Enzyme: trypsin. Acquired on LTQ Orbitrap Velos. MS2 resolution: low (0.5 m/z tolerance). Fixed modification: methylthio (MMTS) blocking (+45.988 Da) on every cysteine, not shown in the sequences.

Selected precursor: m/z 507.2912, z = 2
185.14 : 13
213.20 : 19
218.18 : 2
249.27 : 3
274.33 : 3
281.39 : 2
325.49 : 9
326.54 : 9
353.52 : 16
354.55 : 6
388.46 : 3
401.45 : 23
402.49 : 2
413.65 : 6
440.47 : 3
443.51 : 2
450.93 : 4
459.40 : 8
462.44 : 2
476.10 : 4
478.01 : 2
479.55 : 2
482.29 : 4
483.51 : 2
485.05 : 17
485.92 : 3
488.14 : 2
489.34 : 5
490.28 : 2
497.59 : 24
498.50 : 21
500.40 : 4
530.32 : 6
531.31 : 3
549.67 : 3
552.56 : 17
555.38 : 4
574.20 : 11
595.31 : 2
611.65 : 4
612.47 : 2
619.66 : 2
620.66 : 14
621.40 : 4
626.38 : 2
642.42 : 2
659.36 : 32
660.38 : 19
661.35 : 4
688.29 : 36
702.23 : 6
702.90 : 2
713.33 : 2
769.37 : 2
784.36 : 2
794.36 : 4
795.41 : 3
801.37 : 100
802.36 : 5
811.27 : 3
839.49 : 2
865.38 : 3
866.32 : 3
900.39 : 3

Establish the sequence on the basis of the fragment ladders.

The precursor sits at m/z 507.2912 with charge 2+, so the neutral mass is 1012.568 Da.

y series, read from the C-terminus, beginning at water plus a proton (19.018):
y2 274.33: +255.31 = a gap, perhaps R + V
y4 459.40: +185.07 = a gap, perhaps A + N, or G + K/Q
y5 574.20: +114.80 = D
y6 688.29: +114.09 = N
y7 801.37: +113.08 = L/I
y8 900.39: +99.02 = V
Delta (MH+ - last y): 113.19 = L/I

b ions in order from the N-terminus, measured from a proton (1.007):
b2 213.20: +212.19 = a gap, perhaps D + P, or L/I + V
b4 440.47: +227.27 = a gap, perhaps A + R, or K/Q + V, or L/I + N
b5 555.38: +114.91 = D
b6 626.38: +71.00 = A
b8 839.49: +213.11 = a gap, perhaps G + R, or N + V
What is left from the last b ion to MH+ less water: 156.07 = R

b 626.38 plus y 274.33 differs from the neutral mass plus two protons by 113.87 = N
b 839.49 plus y 274.33 differs from the neutral mass plus two protons by 99.24 = V

IVINDANVR is the matched peptide, and its calculated mass is 1012.567 Da. The mass differences alone cannot distinguish L from I.

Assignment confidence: high
Peak assignments: a2+ = 185.14; b2+ = 213.20; y2+ = 274.33; y7++ = 401.45; b4+ = 440.47; y4+ = 459.40; b5+ = 555.38; y5+ = 574.20; b6+ = 626.38; y6+ = 688.29; y7-NH3+ = 784.36; y7+ = 801.37; y7+ 13C = 802.36; b8+ = 839.49; y8+ = 900.39